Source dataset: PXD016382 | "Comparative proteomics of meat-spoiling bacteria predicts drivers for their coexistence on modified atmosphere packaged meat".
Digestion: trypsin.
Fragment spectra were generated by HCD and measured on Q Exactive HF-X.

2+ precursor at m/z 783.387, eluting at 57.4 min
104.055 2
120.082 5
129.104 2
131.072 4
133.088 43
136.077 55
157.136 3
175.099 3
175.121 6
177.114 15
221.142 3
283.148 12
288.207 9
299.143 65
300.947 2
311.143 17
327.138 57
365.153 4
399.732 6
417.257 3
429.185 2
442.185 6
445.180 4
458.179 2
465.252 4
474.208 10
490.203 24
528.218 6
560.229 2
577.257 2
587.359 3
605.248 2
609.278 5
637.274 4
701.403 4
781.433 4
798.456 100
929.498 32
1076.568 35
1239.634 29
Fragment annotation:
175.12 y1
288.21 y2
587.36 y5
701.40 y6
798.46 y7
399.73 y7 2+
929.50 y8
465.25 y8 2+
1076.57 y9
1239.63 y10
327.14 b2
490.20 b3
637.27 b4
781.43 y7-NH3
299.14 a2
609.28 a4
283.15 internal-YF-CO
311.14 internal-YF
442.19 internal-YFM
474.21 internal-YYF
605.25 internal-YYFM
104.06 immonium M
120.08 immonium F
136.08 immonium Y
Candidates:
  YYYFMPNGIELR (confident)
PTMs: none; Chemical formula: C75H104N16O19S; Calculated mass: 1564.7384 Da; Protein match: dextransucrase (KIJ07_01180, A0ABS7V231); Location: 1200-1211; Precursor neutral mass: 1564.759 Da; Order taken from the database: G8-E10